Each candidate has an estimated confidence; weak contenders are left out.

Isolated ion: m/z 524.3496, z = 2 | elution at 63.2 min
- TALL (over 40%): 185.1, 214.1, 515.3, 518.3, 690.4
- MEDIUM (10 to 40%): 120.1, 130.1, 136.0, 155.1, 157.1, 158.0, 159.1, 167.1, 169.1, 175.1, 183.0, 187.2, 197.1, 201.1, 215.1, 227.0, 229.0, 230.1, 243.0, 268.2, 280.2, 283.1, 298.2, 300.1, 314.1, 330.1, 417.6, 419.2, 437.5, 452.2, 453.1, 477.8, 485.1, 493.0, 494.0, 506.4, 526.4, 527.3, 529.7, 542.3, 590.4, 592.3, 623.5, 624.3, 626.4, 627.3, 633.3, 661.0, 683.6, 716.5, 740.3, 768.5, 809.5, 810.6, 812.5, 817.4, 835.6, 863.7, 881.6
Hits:
1. R(+10.01)LLLPLFR(+10.01), 0.99
Modifications: a heavy SILAC label on R1 and a heavy SILAC label on R8 | Elemental formula: C38[13C]12H86N6[15N]8O9 | Calculated mass: 1046.6868 Da | Precursor mass error: -2.0 ppm | Matched intensity: 24% | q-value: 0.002 | Protein match: N-terminal Xaa-Pro-Lys N-methyltransferase 1 (NTMT1, Q9BV86) | Protein positions: 78-85 | Precursor neutral mass: 1046.685 Da
Interpreted peaks: 185.1 y1, 542.3 y4, 768.5 y6, 881.6 y7, 280.2 b2, 506.4 b4, 716.5 b6, 863.7 b7, 167.1 y1-H2O, 314.1 y2-H2O, 515.3 parent-H2O^2, 120.1 immonium F

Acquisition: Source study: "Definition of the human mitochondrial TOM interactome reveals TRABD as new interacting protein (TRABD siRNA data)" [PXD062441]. The sample originates from Homo sapiens. Sample conditions: strain: HEK293 Flp-In T-REx; material: whole cell lysate; medium: SILAC DMEM high glucose with 10% dialyzed FBS; time: 72 h after siRNA transfection; silac mix: TRABD siRNA versus non-targeting siRNA. Digestion of the proteins employed trypsin. These are HCD spectra acquired on Orbitrap Ascend. Fragments were measured at unit resolution, so match them within 0.5 m/z.